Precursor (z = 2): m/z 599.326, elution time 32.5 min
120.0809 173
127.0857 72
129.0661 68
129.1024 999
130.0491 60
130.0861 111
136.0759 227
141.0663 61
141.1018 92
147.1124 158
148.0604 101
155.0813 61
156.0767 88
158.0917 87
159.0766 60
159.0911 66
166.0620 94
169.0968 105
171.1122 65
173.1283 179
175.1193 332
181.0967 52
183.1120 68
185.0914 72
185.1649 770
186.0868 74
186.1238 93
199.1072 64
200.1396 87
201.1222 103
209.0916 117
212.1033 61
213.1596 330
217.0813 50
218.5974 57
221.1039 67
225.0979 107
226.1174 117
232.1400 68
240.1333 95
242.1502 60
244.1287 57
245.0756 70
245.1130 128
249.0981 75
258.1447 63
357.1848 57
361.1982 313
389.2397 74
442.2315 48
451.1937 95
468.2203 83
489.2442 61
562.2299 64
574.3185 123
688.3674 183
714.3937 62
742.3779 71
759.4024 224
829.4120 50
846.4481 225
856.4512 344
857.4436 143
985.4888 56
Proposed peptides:
  LVEPANGQLEK	99%
Mods: none; Cleavages seen: 7 of 10; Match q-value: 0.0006; Order taken from the database: L1-V2, G7-Q8, L9-E10
Matched peaks:
129.1024	y1-H2O
130.0861	y1-NH3
147.1124	y1
185.1649	a2
213.1596	b2
258.1447	y2-H2O
389.2397	y3
468.2203	PANGQ internal
574.3185	y5
688.3674	y6
742.3779	y7-NH3
759.4024	y7
856.4512	y8
985.4888	y9

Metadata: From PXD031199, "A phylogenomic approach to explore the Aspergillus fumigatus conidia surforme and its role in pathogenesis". Recorded for this sample: material: conidial surface peptides (trypsin shaving); medium: potato dextrose agar. Proteolysis was carried out with trypsin. MS used: Q Exactive HF.